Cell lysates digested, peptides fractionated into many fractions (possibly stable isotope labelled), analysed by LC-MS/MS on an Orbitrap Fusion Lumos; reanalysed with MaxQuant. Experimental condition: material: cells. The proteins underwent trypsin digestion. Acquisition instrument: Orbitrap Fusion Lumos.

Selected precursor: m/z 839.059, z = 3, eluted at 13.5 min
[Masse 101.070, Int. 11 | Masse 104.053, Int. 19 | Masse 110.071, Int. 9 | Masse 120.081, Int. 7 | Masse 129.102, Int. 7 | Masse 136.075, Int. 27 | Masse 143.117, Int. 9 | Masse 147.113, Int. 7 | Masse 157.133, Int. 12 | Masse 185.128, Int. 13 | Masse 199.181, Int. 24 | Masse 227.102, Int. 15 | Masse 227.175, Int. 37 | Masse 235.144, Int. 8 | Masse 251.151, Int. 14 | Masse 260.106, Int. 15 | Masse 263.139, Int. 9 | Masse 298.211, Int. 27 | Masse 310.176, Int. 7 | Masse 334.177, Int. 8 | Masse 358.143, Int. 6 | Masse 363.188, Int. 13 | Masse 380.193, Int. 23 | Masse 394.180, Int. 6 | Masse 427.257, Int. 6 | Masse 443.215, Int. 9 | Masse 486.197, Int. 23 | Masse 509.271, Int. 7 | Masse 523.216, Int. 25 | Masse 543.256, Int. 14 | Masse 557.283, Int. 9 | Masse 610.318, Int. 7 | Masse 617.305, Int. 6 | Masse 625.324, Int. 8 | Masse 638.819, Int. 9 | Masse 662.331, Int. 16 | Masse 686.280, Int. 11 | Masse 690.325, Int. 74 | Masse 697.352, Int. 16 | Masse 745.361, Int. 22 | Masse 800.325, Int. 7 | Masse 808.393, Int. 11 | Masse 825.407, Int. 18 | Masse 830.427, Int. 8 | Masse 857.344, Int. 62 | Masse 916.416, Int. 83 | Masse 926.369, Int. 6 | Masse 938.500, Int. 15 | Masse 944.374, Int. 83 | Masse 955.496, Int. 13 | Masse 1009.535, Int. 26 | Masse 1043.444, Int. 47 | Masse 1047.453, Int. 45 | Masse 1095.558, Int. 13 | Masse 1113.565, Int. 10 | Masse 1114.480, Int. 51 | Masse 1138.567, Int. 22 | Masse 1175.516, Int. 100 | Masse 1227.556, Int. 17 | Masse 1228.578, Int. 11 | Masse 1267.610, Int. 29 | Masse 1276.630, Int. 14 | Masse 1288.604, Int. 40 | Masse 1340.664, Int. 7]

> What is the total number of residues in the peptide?
It has 21 residues.

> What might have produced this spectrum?
LHEYFPEMQILAVSGNYC[Carbamidomethyl]TDK
Confidence: confident

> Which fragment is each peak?
| m/z | ion |
|---|---|
| 1175.516 | b9 |
| 944.374 | y8 |
| 916.416 | b7 |
| 690.325 | b5 |
| 857.344 | y7 |
| 1114.480 | y10 |
| 1043.444 | y9 |
| 1047.453 | b8 |
| 1288.604 | b10 |
| 227.175 | internal-IL |
| 298.211 | internal-ILA |
| 136.075 | immonium Y |
| 523.216 | y4 |
| 199.181 | internal-IL-CO |
| 486.197 | internal-PEMQ |
| 380.193 | b3 |
| 104.053 | immonium M |
| 1227.556 | y11 |
| 662.331 | a5 |
| 227.102 | internal-PE |
| 260.106 | internal-MQ |
| 251.151 | b2 |
| 543.256 | b4 |
| 185.128 | internal-LA |
| 363.188 | y3 |
| 157.133 | internal-LA-CO |
| 101.070 | immonium Q |
| 686.280 | y5 |
| 110.071 | immonium H |
| 129.102 | y1-H2O |
| 1340.664 | y12 |
| 120.081 | immonium F |
| 800.325 | y6 |
| 147.113 | y1 |
| 926.369 | y8-H2O |
| 358.143 | internal-PEM |

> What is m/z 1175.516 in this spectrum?
The m/z 1175.516 peak is b9, meaning the first 9 residues (LHEYFPEMQ), charge 1+.

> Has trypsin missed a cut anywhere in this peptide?
None.